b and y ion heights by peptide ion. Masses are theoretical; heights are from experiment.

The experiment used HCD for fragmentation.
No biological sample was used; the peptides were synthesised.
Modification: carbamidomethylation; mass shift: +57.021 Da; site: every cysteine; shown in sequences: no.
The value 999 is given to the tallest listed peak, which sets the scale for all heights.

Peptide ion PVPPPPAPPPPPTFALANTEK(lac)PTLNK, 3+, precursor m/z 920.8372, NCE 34
147.1128 = 87 [y1]
197.1284 = 122 [b2]
261.1557 = 247 [y2]
294.1812 = 83 [b3]
374.2398 = 112 [y3]
391.2340 = 54 [b4]
475.2875 = 48 [y4]
488.2867 = 27 [b5]
501.7769 = 21 [y8²⁺]
572.3402 = 999 [y5]
656.3766 = 402 [b7]
686.3776 = 65 [y12²⁺]
753.4294 = 83 [b8]
772.4564 = 231 [y6]
850.4822 = 68 [b9]
901.4989 = 145 [y7]
907.4883 = 36 [y16²⁺]
947.5349 = 84 [b10]
956.0148 = 63 [y17²⁺]
1002.5466 = 176 [y8]
1004.5411 = 61 [y18²⁺]
1116.5895 = 280 [y9]
1187.6266 = 280 [y10]
1242.6881 = 38 [b13]
1282.6915 = 24 [y24²⁺]
1300.7107 = 96 [y11]
1371.7478 = 59 [y12]
1716.9166 = 22 [y15]
1813.9695 = 29 [y16]

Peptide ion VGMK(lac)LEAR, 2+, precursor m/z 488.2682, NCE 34
157.0972 = 363 [b2]
175.1190 = 145 [y1]
288.1376 = 71 [b3]
401.2124 = 89 [b7²⁺]
488.2537 = 69 [b4]
688.3988 = 999 [y5]
801.4175 = 138 [b7]
819.4393 = 505 [y6]

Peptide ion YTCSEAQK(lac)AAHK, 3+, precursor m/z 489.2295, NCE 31
147.1128 = 804 [y1]
265.1183 = 532 [b2]
284.1717 = 672 [y2]
313.6847 = 75 [y5²⁺]
377.7140 = 51 [y6²⁺]
413.2325 = 169 [y7²⁺]
426.2459 = 999 [y4]
477.7538 = 190 [y8²⁺]
512.1810 = 12 [b4]
520.7213 = 17 [b8²⁺]
521.2698 = 495 [y9²⁺]
626.3621 = 600 [y5]
754.4206 = 330 [y6]
825.4577 = 571 [y7]
954.5003 = 343 [y8]
1041.5323 = 335 [y9]

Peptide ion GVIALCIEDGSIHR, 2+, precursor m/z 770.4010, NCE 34
157.0972 = 86 [b2]
175.1190 = 210 [y1]
270.1812 = 587 [b3]
312.1779 = 92 [y2]
341.2183 = 423 [b4]
425.2619 = 42 [y3]
454.3024 = 58 [b5]
512.2939 = 35 [y4]
543.7535 = 97 [y9²⁺]
569.3154 = 545 [y5]
600.2955 = 59 [y10²⁺]
614.3331 = 40 [b6]
635.8141 = 25 [y11²⁺]
684.3423 = 232 [y6]
692.3561 = 19 [y12²⁺]
727.4171 = 8 [b7]
813.3849 = 511 [y7]
926.4690 = 491 [y8]
1086.4996 = 999 [y9]
1199.5837 = 565 [y10]
1270.6208 = 433 [y11]
1365.6831 = 14 [b13]
1383.7050 = 59 [y12]

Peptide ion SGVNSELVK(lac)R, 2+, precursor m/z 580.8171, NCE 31
145.0608 = 158 [b2]
175.1190 = 277 [y1]
244.1292 = 317 [b3]
358.1721 = 151 [b4]
358.7187 = 2 [y5²⁺]
375.2350 = 323 [y2]
445.2041 = 43 [b5]
459.2562 = 40 [y7²⁺]
474.3035 = 480 [y3]
508.7904 = 3 [y8²⁺]
537.3011 = 11 [y9²⁺]
574.2467 = 28 [b6]
587.3875 = 580 [y4]
687.3308 = 14 [b7]
716.4301 = 477 [y5]
803.4622 = 698 [y6]
917.5051 = 999 [y7]
986.5153 = 2 [b9]
1016.5735 = 33 [y8]
1073.5950 = 7 [y9]

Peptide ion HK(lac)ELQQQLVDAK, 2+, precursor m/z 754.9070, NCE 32
147.1128 = 999 [y1]
218.1499 = 561 [y2]
333.1768 = 475 [y3]
338.1823 = 974 [b2]
401.2269 = 148 [y7²⁺]
418.7167 = 111 [b6²⁺]
432.2453 = 416 [y4]
482.7460 = 455 [b7²⁺]
545.3293 = 59 [y5]
580.3090 = 429 [b4]
586.3195 = 300 [y10²⁺]
673.3879 = 478 [y6]
686.3776 = 229 [y11²⁺]
708.3675 = 370 [b5]
836.4261 = 282 [b6]
929.5051 = 58 [y8]
1042.5891 = 204 [y9]
1077.5687 = 694 [b8]
1171.6317 = 707 [y10]
1176.6372 = 124 [b9]
1291.6641 = 334 [b10]
1371.7478 = 273 [y11]

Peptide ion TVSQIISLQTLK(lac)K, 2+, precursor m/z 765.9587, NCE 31
147.1128 = 278 [y1]
201.1234 = 688 [b2]
288.1554 = 73 [b3]
347.2289 = 342 [y2]
416.2140 = 157 [b4]
445.2713 = 31 [y7²⁺]
460.3130 = 112 [y3]
529.2980 = 147 [b5]
561.3607 = 135 [y4]
642.3821 = 41 [b6]
689.4192 = 224 [y5]
692.9059 = 26 [b12²⁺]
715.4349 = 31 [y12²⁺]
729.4141 = 12 [b7]
802.5033 = 139 [y6]
842.4982 = 17 [b8]
889.5353 = 631 [y7]
1002.6194 = 999 [y8]
1071.6045 = 24 [b10]
1115.7035 = 364 [y9]
1243.7620 = 55 [y10]
1330.7941 = 171 [y11]